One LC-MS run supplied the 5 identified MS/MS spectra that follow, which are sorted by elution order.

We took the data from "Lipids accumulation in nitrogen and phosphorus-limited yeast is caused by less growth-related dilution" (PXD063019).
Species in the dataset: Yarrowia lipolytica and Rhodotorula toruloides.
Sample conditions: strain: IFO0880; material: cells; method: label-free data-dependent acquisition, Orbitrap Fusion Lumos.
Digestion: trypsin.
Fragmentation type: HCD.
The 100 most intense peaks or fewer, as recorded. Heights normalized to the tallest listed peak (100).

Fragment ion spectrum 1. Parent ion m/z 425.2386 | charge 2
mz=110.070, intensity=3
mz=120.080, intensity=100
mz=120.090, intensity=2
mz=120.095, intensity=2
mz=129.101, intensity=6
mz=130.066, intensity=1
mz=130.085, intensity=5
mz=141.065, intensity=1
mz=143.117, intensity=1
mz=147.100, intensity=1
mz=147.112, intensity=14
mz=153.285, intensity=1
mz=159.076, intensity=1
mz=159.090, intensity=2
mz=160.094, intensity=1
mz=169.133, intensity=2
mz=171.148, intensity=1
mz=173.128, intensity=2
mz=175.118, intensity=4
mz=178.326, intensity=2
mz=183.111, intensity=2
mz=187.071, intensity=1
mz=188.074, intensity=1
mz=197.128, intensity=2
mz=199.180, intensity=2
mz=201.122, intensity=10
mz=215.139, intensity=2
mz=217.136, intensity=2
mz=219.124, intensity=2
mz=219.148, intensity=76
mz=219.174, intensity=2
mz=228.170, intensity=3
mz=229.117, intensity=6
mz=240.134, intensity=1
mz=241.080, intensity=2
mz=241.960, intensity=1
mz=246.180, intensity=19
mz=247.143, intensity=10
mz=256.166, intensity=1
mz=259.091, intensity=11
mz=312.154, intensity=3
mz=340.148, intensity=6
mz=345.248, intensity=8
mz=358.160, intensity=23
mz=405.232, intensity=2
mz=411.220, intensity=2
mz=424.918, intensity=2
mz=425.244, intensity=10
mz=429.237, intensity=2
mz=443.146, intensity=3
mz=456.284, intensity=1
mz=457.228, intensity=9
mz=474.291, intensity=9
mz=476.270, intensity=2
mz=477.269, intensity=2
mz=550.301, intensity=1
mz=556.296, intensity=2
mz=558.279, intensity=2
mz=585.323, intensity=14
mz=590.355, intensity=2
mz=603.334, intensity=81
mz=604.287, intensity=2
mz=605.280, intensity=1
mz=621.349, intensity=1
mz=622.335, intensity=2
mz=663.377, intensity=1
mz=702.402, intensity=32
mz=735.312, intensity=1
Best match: FVEEVVK
Probability: 0.99
PTMs: none | Precursor mass error: -2.0 ppm | Residues the ladder does not order: none
What each peak is: 147.11: y1 +K | 246.18: y2 +V | 345.25: y3 +V | 474.29: y4 +E | 603.33: y5 +E | 702.40: y6 +V | 247.14: b2 +FV | 129.10: y1-H2O | 130.09: y1-NH3 | 228.17: y2-H2O | 456.28: y4-H2O | 585.32: y5-H2O | 219.15: a2 | 201.12: internal-VE-CO | 229.12: internal-VE | 241.08: internal-EE-H2O | 259.09: internal-EE | 340.15: internal-VEE-H2O | 358.16: internal-VEE | 457.23: internal-VEEV | 120.08: Imm-F

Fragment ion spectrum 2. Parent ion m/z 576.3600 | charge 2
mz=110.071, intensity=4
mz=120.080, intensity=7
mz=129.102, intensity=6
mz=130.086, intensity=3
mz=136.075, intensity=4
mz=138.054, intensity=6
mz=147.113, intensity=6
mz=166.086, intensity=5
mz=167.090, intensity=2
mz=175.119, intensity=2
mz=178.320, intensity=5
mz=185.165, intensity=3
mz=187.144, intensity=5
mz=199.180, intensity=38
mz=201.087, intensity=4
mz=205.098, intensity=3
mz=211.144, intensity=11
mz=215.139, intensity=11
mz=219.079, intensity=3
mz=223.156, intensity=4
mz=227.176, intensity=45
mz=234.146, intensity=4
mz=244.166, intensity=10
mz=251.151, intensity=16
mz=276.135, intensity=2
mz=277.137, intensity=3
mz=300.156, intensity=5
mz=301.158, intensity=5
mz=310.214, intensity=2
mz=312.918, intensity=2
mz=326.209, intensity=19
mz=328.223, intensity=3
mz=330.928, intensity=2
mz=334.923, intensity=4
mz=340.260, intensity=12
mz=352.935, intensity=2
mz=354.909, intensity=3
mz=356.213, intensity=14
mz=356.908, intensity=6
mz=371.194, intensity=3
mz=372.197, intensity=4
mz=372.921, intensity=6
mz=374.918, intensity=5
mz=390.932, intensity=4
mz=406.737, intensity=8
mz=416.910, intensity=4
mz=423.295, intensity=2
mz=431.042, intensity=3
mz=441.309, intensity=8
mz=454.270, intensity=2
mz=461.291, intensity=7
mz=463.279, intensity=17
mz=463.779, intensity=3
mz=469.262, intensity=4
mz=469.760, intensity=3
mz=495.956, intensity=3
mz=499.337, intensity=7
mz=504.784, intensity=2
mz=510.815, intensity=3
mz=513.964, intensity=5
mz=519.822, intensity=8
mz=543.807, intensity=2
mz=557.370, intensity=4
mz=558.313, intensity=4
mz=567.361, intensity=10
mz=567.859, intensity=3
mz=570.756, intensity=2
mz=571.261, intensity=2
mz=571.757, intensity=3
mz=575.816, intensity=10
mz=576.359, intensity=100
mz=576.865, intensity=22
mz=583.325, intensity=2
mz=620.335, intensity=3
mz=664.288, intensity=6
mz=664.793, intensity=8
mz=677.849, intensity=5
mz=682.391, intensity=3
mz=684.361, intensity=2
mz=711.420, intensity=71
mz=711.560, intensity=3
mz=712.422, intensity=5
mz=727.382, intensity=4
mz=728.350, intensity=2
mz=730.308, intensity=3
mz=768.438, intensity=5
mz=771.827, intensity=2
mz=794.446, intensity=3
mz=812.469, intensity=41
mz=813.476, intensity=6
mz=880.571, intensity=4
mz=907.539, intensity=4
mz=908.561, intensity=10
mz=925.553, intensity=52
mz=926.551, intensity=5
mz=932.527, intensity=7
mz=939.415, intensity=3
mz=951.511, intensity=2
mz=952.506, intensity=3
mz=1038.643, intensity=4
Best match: LLLTPDRVPK
Probability: 0.99
PTMs: none | Precursor mass error: -1.7 ppm | Residues the ladder does not order: P5-D6, R7-V8
What each peak is: 147.11: y1 +K | 244.17: y2 +P | 499.34: y4 +RV | 711.42: y6 +PD | 356.21: y6++ | 812.47: y7 +T | 406.74: y7++ | 925.55: y8 +L | 463.28: y8++ | 1038.64: y9 +L | 519.82: y9++ | 227.18: b2 +LL | 340.26: b3 +L | 441.31: b4 +T | 908.56: b8 | 129.10: y1-H2O | 130.09: y1-NH3 | 326.21: y3-NH3 | 794.45: y7-H2O | 907.54: y8-H2O | 454.27: y8-H2O++ | 510.82: y9-H2O++ | 423.30: b4-H2O | 199.18: a2 | 880.57: a8 | 567.36: p-H2O++ | 187.14: internal-LT-CO | 215.14: internal-LT | 310.21: internal-LLT-H2O | 328.22: internal-LLT | 463.78: y8++ iso1 | 567.86: p-H2O++ iso1 | 712.42: y6 iso1 | 813.48: y7 iso1 | 926.55: y8 iso1

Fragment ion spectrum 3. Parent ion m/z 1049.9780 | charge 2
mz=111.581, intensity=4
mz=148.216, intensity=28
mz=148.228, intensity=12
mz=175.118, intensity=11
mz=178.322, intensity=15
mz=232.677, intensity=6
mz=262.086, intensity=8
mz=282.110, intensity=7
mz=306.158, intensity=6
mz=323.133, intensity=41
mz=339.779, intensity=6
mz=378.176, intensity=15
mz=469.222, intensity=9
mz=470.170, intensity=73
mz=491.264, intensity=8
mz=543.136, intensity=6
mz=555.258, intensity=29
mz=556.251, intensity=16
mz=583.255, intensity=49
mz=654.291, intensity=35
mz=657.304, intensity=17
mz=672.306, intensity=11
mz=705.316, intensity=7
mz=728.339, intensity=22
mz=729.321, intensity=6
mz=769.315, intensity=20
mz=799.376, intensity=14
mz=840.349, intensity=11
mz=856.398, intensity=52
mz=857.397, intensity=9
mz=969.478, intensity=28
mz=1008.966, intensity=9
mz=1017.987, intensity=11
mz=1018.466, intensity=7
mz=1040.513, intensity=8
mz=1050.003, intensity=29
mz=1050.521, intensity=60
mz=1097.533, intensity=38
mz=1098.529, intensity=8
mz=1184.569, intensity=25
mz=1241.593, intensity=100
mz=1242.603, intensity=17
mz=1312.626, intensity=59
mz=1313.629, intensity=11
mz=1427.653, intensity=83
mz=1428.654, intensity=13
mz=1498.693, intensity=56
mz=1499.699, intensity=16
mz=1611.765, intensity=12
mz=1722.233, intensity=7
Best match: EPNM[Oxidation]LADAGSGALGAATSYMR
Probability: 0.99
PTMs: oxidation on M4 | Precursor mass error: -2.1 ppm | Residues the ladder does not order: E1-M4
What each peak is: 175.12: y1 +R | 306.16: y2 +M | 469.22: y3 +Y | 556.25: y4 +S | 657.30: y5 +T | 728.34: y6 +A | 799.38: y7 +A | 856.40: y8 +G | 969.48: y9 +L | 1040.51: y10 +A | 1097.53: y11 +G | 1184.57: y12 +S | 1241.59: y13 +G | 1312.63: y14 +A | 1427.65: y15 +D | 1498.69: y16 +A | 1611.77: y17 +L | 672.31: b6 | 705.32: y15-H2O++ | 323.13: b3-H2O | 470.17: b4-H2O | 583.26: b5-H2O | 654.29: b6-H2O | 769.32: b7-H2O | 840.35: b8-H2O | 262.09: internal-NM[Oxidation] | 857.40: y8 iso1 | 1098.53: y11 iso1 | 1242.60: y13 iso1 | 1313.63: y14 iso1 | 1428.65: y15 iso1 | 1499.70: y16 iso1

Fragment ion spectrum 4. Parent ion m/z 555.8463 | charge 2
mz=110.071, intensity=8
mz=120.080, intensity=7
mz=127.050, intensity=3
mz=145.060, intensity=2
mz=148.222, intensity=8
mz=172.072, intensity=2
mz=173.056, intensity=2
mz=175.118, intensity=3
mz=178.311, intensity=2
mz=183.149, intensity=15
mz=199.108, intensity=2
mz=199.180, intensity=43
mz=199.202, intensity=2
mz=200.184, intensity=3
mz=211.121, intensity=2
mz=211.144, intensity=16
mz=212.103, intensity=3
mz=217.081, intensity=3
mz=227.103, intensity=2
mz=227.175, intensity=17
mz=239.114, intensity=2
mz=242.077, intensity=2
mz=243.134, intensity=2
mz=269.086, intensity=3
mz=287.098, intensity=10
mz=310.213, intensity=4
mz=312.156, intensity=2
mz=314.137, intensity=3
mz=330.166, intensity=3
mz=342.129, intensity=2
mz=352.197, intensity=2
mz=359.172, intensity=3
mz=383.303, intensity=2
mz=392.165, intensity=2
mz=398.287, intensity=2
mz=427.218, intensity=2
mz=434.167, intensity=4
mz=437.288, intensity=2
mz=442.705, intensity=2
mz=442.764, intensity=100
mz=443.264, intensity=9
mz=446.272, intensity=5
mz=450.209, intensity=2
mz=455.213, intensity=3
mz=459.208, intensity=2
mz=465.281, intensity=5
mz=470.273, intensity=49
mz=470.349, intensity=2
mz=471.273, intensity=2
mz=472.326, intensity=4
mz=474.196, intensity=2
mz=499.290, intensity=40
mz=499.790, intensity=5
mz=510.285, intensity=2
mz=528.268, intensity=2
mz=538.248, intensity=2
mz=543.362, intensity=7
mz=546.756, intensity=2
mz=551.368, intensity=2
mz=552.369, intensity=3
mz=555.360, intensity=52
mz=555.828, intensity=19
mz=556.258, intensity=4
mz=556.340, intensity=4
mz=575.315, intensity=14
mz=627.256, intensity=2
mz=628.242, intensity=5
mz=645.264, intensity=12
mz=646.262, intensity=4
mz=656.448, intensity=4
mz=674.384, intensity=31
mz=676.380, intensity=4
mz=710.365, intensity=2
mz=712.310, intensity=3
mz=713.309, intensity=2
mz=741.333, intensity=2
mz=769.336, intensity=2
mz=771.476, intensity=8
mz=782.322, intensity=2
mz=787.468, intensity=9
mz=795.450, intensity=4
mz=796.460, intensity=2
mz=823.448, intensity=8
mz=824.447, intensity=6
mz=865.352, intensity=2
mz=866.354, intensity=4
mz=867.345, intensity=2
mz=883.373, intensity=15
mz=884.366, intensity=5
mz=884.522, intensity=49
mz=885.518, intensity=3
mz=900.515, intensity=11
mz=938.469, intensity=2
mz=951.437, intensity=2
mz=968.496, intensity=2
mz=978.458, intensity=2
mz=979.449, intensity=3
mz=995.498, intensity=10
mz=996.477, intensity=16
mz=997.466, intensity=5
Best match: ILPLVEAISR
Probability: 0.99
PTMs: none | Precursor mass error: -2.5 ppm | Residues the ladder does not order: A7-S9
What each peak is: 175.12: y1 +R | 446.27: y4 +AIS | 575.32: y5 +E | 674.38: y6 +V | 787.47: y7 +L | 884.52: y8 +P | 442.76: y8++ | 227.18: b2 +IL | 199.18: a2 | 310.21: internal-PLV | 200.18: a2 iso1 | 443.26: y8++ iso1 | 885.52: y8 iso1
Probable co-eluting peptide: LPEDLAAILR, 2+, precursor 555.83. Ions: 211.14: b2 | 455.21: b4 | 472.33: y4 | 543.36: y5 | 656.45: y6 | 771.48: y7 | 900.52: y8

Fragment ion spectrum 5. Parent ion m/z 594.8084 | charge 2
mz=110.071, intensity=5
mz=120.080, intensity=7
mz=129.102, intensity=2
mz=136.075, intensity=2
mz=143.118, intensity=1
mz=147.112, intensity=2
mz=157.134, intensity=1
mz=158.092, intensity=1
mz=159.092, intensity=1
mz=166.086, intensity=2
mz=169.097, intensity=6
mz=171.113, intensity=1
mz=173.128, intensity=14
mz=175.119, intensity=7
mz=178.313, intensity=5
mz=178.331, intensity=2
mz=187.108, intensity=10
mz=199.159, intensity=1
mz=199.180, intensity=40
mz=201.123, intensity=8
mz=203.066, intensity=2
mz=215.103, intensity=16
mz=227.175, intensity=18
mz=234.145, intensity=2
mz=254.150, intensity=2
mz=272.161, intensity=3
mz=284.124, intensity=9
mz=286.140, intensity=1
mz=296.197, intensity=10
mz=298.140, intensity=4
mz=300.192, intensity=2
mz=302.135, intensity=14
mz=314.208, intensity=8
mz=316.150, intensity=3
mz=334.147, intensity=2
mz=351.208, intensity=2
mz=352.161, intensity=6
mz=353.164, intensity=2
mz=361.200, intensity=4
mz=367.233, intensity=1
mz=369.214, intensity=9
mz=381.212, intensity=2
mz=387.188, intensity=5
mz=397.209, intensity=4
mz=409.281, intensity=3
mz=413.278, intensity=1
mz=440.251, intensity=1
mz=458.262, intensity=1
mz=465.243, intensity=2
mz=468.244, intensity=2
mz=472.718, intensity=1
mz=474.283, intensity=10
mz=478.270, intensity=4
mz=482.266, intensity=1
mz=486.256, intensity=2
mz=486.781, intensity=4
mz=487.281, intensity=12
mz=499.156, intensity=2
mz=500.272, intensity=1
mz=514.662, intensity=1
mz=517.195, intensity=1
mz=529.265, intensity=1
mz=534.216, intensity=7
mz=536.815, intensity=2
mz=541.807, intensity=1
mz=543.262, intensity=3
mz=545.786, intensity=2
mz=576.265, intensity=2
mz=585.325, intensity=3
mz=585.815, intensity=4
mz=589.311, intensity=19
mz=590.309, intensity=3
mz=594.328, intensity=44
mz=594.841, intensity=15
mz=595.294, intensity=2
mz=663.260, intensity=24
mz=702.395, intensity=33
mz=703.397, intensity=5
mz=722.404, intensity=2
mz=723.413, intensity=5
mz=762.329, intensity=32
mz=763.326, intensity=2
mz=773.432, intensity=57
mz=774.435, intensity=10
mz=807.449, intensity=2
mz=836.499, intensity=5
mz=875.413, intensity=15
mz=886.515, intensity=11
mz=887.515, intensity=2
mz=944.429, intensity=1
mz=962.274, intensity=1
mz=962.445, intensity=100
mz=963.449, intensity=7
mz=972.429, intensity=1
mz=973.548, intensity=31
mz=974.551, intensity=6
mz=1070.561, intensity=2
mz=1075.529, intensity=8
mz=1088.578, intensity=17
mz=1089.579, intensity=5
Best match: LLSLVEMC[Nethylmaleimide]R
Probability: 0.99
PTMs: N-ethylmaleimide on C8 | Precursor mass error: -1.7 ppm | Residues the ladder does not order: M7-C8
What each peak is: 175.12: y1 +R | 534.22: y3 +MC[Nethylmaleimide] | 663.26: y4 +E | 762.33: y5 +V | 875.41: y6 +L | 962.45: y7 +S | 1075.53: y8 +L | 227.18: b2 +LL | 314.21: b3 +S | 158.09: y1-NH3 | 517.20: y3-NH3 | 944.43: y7-H2O | 472.72: y7-H2O++ | 529.27: y8-H2O++ | 296.20: b3-H2O | 409.28: b4-H2O | 199.18: a2 | 173.13: internal-LS-CO | 201.12: internal-LS | 300.19: internal-SLV | 413.28: internal-LSLV | 763.33: y5 iso1 | 963.45: y7 iso1
Probable co-eluting peptide: VDSLALDLWR, 2+, precursor 594.32. Ions: 215.10: b2 | 302.14: b3 | 361.20: y2 | 474.28: y3 | 486.26: b5 | 589.31: y4 | 702.40: y5 | 773.43: y6 | 886.52: y7 | 973.55: y8 | 1088.58: y9